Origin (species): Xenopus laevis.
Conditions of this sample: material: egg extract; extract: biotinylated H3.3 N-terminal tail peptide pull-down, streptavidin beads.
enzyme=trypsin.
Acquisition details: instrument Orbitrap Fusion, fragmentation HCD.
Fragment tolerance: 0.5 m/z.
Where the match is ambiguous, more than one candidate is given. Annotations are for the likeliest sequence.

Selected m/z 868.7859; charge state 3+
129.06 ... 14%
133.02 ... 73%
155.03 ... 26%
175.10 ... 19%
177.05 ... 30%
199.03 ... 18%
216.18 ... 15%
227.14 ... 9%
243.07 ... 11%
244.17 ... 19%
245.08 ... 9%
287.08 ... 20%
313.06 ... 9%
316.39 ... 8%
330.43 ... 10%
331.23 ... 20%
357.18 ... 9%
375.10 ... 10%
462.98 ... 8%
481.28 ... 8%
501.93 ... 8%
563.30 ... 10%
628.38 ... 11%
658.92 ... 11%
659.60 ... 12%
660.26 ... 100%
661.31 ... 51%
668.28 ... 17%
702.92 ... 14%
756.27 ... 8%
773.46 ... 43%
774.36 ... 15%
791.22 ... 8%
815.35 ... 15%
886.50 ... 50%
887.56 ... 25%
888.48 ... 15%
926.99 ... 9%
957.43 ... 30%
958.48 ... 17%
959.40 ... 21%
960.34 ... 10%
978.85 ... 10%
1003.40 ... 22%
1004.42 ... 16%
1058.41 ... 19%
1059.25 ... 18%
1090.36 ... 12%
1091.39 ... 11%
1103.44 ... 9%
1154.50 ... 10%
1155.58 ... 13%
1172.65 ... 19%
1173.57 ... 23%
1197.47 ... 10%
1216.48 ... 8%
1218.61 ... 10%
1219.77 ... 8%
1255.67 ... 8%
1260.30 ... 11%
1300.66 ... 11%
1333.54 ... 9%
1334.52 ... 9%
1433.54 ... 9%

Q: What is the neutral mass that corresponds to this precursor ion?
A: A neutral mass of 2603.336 Da follows from (m/z − 1.00728) × 3.

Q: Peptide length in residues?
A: It contains 23 residues.

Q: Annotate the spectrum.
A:
  175.10 y1 +R
  563.30 y4 +FLQ
  660.26 y5 +P
  773.46 y6 +I
  886.50 y7 +L
  957.43 y8 +A
  1058.41 y9 +T
  1172.65 y10 +N
  331.23 b3 +ESN
  375.10 b7++
  1090.36 b10 +DLL
  1218.61 b11 +Q
  1333.54 b12 +D
  1155.58 y10-NH3
  199.03 b2-H2O
  313.06 b3-H2O
  959.40 b9-H2O
  815.35 b15-H2O++
  661.31 y5 isotope
  774.36 y6 isotope
  887.56 y7 isotope
  958.48 y8 isotope
  960.34 b9-H2O isotope
  1219.77 b11 isotope
  1334.52 b12 isotope

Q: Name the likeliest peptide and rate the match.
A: ESNPPHSDLLQDVNTALIPFLQR
How sure: 99%

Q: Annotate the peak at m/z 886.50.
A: Identity of m/z 886.50: y7 - the last 7 residues (LIPFLQR), charge 1+.

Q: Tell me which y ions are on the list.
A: y1, y4, y5, y6, y7, y8, y9 and y10.